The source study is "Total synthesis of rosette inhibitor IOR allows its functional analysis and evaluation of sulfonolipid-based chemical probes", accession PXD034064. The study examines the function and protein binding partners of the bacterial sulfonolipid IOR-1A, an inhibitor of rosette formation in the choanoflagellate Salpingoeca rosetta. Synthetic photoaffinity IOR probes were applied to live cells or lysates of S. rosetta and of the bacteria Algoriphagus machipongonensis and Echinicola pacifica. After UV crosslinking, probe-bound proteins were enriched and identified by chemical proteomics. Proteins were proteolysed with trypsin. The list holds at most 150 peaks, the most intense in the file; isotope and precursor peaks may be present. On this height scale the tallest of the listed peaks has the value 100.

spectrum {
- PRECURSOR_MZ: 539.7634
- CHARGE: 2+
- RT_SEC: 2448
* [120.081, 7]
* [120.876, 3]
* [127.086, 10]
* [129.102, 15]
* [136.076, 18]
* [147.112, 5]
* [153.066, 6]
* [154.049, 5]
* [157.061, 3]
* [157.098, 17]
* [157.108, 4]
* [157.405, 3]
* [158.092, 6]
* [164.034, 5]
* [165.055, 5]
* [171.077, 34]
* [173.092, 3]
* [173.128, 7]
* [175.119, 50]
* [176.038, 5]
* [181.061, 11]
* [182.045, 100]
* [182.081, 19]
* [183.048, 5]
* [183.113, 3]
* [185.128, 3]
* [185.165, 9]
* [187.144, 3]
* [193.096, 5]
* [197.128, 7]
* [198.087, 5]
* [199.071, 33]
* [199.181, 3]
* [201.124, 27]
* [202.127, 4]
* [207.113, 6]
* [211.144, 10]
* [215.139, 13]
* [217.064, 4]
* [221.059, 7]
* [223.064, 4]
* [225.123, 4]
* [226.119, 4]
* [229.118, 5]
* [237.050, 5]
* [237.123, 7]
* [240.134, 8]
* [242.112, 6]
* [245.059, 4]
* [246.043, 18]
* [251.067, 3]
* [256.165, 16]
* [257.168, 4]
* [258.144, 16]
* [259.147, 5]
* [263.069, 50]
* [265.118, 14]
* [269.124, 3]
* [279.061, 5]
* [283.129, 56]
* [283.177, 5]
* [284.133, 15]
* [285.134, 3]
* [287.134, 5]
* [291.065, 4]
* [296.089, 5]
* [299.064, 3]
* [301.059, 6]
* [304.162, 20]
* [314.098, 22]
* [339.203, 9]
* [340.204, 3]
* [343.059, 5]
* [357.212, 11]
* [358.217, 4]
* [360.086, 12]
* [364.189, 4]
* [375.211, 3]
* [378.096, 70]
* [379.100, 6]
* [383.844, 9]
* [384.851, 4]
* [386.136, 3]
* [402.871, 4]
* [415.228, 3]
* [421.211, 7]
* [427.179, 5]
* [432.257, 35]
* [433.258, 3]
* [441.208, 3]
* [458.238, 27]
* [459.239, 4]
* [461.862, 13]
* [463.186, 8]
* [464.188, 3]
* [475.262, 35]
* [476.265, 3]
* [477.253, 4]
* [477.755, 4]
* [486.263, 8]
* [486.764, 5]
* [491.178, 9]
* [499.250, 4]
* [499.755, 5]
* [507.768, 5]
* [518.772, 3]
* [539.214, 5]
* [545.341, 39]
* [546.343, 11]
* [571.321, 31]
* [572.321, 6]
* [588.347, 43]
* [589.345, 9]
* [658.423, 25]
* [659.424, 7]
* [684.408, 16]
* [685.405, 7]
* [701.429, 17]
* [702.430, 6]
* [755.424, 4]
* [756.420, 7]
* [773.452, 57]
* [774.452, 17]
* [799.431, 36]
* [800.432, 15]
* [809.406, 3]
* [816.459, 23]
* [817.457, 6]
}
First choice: DM[+15.9949]DLIK[+43.0058]ER (prob. 90%)
Theoretical neutral mass: 1077.5125 Da
Intensity explained: 39%
Protein match: Annexin (PTSG_11636, F2TXB8)
Position in protein: 778-785
Species: Salpingoeca rosetta
Residues the ladder does not order: D1-M2
Ion assignments:
378.10	b3
175.12	y1
263.07	b2
588.35	y4
799.43	y6-NH3
475.26	y3
199.07	b2-CH4SO
571.32	y4-NH3
458.24	y3-NH3
816.46	y6
314.10	b3-CH4SO
304.16	y2
701.43	y5
684.41	y5-NH3
800.43	y6-NH3 iso1
360.09	b3-H2O
491.18	b4
589.35	y4 iso1
463.19	a4
685.41	y5-NH3 iso1
817.46	y6 iso1
158.09	y1-NH3
572.32	y4-NH3 iso1
379.10	b3 iso1
702.43	y5 iso1
507.77	precursor-CH4SO 2+
427.18	b4-CH4SO
287.13	y2-NH3
157.11	y1-H2O
245.06	b2-H2O
459.24	y3-NH3 iso1
464.19	a4 iso1
476.27	y3 iso1